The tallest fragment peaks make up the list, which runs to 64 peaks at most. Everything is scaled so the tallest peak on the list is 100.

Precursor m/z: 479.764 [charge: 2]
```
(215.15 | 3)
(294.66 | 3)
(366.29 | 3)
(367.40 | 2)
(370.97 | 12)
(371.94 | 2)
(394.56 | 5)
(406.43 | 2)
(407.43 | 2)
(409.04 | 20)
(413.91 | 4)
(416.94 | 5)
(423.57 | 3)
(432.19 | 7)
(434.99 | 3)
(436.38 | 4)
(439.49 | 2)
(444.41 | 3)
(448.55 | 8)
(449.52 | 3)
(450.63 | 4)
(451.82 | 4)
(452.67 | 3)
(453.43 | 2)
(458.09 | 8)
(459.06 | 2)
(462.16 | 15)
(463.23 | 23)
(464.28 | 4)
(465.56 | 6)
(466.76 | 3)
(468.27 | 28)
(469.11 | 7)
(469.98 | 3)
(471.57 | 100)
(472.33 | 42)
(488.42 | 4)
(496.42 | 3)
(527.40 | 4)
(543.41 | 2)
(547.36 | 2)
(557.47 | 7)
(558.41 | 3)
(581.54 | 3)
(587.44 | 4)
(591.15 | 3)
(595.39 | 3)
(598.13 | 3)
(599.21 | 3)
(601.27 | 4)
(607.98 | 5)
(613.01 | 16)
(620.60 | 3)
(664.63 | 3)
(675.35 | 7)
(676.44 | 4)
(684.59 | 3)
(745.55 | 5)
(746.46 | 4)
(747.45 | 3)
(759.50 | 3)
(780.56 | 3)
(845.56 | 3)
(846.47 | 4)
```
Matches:
1. IGIQDPTSK	95%
Modified residues: none; Formula: C41H71N11O15; Monoisotopic mass: 957.5131 Da; Bond coverage: 3 of 8; Order not shown by the fragments: I1-I3, P6-K9
Marked peaks:
432.19  y4
527.40  b5
547.36  y5
675.35  y6

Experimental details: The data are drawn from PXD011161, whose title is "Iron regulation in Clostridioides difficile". Sampled organism(s): Clostridioides difficile 050-P50-2011. Proteins were proteolysed with trypsin. For these measurements the instrument was LTQ Orbitrap Elite and fragmentation was done by CID. Expect fragment mass errors of up to 0.5 m/z.